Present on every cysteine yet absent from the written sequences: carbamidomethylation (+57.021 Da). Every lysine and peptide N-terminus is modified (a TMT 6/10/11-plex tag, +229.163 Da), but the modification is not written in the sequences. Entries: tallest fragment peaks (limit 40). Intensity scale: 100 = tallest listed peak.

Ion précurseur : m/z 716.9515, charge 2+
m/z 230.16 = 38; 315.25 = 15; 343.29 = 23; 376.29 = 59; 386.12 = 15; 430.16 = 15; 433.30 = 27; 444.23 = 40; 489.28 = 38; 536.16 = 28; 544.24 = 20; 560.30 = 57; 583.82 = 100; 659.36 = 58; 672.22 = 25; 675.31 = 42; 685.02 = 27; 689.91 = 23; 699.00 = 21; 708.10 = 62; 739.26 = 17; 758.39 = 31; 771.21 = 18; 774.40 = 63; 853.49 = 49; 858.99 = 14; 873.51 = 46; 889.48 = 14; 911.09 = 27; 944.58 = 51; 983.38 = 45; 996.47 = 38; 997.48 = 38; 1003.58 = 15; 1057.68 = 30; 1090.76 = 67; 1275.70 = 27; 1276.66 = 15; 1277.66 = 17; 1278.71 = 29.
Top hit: ISNMVVALK
Confidence in the match: 99%
Calculated mass: 1431.8889 Da | Error: -0.3 ppm | Stretches of unproven order: none
Peak annotations: y1+ = 376.29, y2+ = 489.28, y3+ = 560.30, y4+ = 659.36, y5+ = 758.39, y6+ = 889.48, y7+ = 1003.58, y8+ = 1090.76, b1+ = 343.29, b2+ = 430.16, b3+ = 544.24, b4+ = 675.31, b5+ = 774.40, b6+ = 873.51, b7+ = 944.58, b8+ = 1057.68, a1+ = 315.25, parent-H2O++ = 708.10

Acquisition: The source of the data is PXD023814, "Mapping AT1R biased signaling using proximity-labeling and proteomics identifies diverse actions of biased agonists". Organism(s): Homo sapiens. Recorded for this sample: material: cells (streptavidin-enriched proximity-labeled proteins); genotype: doxycycline-inducible AT1R-APEX overexpression; extract: biotin-streptavidin enrichment; method: TMT multiplexed labeling, Orbitrap. For digestion, trypsin was used. The technique used to fragment the peptides was CID. The fragment scans are low resolution (about ±0.5 m/z).